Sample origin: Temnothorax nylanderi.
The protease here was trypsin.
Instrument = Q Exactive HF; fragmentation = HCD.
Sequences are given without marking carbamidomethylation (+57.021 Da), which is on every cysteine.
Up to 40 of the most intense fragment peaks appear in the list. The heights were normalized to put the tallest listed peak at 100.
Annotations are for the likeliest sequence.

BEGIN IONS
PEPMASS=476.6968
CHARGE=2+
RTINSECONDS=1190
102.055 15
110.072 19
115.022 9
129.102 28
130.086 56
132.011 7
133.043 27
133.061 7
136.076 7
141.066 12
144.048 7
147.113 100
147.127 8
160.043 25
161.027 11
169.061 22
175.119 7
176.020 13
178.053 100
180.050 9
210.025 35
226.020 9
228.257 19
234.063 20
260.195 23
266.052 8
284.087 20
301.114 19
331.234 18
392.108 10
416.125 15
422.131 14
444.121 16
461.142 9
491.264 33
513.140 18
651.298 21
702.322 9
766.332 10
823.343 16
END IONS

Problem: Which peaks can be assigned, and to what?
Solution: 147.113 -> y1, 130.086 -> y1-17, 491.264 -> y4, 129.102 -> y1-18, 133.043 -> imm. C(cam), 260.195 -> y2, 169.061 -> b2-18, 651.298 -> y5, 284.087 -> b3-18, 331.234 -> y3, 444.121 -> b4-18, 823.343 -> y7, 102.055 -> a1, 392.108 -> internal-CCA

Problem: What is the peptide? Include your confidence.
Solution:
1. EGDCCAIK (prob. 0.99)